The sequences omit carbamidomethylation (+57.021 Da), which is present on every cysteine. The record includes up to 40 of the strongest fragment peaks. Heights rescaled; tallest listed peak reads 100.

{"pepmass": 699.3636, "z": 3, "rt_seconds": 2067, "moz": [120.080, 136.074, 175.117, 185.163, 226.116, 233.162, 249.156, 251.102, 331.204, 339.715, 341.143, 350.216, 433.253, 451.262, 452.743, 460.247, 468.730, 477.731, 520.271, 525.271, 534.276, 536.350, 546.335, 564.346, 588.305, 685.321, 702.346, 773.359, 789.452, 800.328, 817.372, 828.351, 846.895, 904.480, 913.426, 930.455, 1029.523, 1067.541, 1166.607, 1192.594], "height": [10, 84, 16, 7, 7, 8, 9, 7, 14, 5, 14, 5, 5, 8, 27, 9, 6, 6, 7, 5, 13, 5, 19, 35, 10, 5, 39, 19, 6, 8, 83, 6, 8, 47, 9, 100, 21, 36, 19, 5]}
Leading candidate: VLHTLPQDYVIDNQEGVR (confidence 0.99)
PTMs: none; Elemental formula: C92H146N26O30; Error: -0.4 ppm; Bonds covered: 13 of 17; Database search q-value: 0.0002; Order not fixed by the main ion series: V1-H3, P6-Q7, G16-V17
Interpreted peaks: 175.12 [y1]; 331.20 [y3]; 460.25 [y4]; 588.31 [y5]; 702.35 [y6]; 817.37 [y7]; 930.46 [y8]; 1029.52 [y9]; 1192.59 [y10]; 350.22 [b3]; 451.26 [b4]; 564.35 [b5]; 789.45 [b7]; 904.48 [b8]; 452.74 [b8++]; 1067.54 [b9]; 534.28 [b9++]; 1166.61 [b10]; 685.32 [y6-NH3]; 913.43 [y8-NH3]; 433.25 [b4-H2O]; 546.34 [b5-H2O]; 525.27 [b9-H2O++]; 185.16 [a2]; 536.35 [a5]; 226.12 [int. PQ]; 341.14 [int. PQD]; 136.07 [immonium Y]

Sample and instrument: Peptides were produced with trypsin as the protease. Precursors were fragmented using HCD; instrument: Orbitrap Exploris 480.